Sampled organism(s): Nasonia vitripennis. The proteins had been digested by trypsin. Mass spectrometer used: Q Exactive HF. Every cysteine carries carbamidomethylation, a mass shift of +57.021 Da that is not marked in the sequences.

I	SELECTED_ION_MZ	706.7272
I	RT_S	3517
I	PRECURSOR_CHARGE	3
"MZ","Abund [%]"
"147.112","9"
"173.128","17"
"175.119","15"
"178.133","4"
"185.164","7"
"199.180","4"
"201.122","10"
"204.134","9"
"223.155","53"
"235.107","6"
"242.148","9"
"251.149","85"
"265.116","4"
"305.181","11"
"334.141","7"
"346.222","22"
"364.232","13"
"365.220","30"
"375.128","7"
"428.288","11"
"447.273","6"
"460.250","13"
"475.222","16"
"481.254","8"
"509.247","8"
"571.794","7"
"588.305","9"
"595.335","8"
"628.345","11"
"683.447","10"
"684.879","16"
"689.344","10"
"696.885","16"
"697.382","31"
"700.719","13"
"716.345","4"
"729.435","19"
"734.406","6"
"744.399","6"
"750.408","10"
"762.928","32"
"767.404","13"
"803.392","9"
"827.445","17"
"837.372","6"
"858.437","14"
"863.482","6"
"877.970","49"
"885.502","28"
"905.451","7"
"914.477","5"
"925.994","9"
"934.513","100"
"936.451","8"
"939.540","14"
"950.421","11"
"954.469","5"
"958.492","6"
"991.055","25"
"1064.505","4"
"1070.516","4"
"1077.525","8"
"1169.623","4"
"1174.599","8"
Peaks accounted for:
173.128: int. IS-28
175.119: y1
201.122: int. IS
223.155: a2
251.149: b2
346.222: b3-18
364.232: b3
365.220: y6^2
447.273: b4-18
460.250: y4
571.794: y10^2
628.345: y11^2
684.879: y12^2
700.719: prec-18^3
729.435: y6
734.406: y13^2
750.408: b7
762.928: y14^2
827.445: y15^2
863.482: b8
877.970: y16^2
925.994: y17-17^2
934.513: y17^2
958.492: y8
991.055: y18^2
Interpretation: HLLTEGVIISPNDIRPTSR (0.99)
PTMs: none | Formula: C92H156N28O29 | Theoretical neutral mass: 2117.1593 Da | Error: +0.2 ppm | Backbone bonds with an ion: 13 of 18 | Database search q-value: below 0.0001 | Order taken from the database: S10-P11, N12-D13, I14-R15, P16-S18